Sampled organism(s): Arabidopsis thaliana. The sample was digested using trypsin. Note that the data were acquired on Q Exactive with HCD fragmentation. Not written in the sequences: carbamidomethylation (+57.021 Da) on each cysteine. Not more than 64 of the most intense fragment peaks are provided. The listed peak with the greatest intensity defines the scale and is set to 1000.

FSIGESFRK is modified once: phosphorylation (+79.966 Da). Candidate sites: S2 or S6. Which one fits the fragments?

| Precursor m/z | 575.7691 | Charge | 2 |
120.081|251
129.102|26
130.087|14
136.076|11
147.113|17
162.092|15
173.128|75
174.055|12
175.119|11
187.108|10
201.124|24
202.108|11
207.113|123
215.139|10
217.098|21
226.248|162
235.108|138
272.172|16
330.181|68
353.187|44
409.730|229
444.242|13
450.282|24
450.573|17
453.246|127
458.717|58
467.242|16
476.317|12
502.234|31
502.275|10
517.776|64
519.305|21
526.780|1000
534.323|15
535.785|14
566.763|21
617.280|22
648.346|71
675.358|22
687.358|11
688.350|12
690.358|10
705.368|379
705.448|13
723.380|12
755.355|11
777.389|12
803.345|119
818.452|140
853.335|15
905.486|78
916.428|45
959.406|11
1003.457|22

So it is S6: FSIGES(ph)FRK. A modification at S6 accounts for b2 at 235.108, y7^2 at 458.717 and y6 at 803.345, whereas one at S2 does not.

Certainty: 99%
Peak assignments:
120.081 → Imm-F
129.102 → y1-H2O
130.087 → y1-NH3
147.113 → y1
173.128 → int. SI-CO
201.124 → int. SI
207.113 → a2
217.098 → b2-H2O
235.108 → b2
330.181 → b3-H2O
353.187 → y6-H3PO4^2
409.730 → y7-H3PO4^2
450.282 → y3
453.246 → y8-H3PO4^2
458.717 → y7^2
502.234 → y8^2
519.305 → y4-H3PO4
526.780 → precursor-H3PO4^2
566.763 → precursor-H2O^2
617.280 → y4
648.346 → y5-H3PO4
705.368 → y6-H3PO4
803.345 → y6
818.452 → y7-H3PO4
905.486 → y8-H3PO4
916.428 → y7
1003.457 → y8